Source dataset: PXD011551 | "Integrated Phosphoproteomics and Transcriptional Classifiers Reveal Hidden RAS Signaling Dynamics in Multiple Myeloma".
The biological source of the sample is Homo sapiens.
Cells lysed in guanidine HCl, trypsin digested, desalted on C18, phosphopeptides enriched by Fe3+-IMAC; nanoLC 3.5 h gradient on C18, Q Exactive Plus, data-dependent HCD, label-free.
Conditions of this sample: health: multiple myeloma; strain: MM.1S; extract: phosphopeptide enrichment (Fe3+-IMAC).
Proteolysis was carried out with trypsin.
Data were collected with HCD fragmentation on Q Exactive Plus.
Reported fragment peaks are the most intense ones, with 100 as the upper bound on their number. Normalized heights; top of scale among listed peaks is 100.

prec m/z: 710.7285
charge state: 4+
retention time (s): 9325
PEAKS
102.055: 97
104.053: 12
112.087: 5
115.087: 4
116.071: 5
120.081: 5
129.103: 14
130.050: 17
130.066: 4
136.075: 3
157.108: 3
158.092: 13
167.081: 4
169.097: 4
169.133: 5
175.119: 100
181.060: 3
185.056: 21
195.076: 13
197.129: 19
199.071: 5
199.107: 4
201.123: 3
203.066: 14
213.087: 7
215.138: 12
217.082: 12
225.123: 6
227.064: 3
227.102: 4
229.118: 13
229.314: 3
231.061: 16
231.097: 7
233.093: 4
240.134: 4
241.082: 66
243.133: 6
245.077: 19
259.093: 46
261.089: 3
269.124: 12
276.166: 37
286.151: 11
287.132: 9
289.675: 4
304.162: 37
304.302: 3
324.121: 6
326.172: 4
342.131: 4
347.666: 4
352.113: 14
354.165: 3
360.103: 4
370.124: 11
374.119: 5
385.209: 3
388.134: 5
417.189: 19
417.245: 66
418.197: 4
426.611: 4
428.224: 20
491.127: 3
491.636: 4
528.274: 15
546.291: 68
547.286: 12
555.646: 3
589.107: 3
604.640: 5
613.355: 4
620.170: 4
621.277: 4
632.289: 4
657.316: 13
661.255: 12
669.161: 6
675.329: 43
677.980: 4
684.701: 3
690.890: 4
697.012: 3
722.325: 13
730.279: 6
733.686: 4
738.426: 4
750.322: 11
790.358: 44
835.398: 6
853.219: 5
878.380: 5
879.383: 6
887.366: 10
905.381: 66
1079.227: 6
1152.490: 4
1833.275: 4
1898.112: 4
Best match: unidentified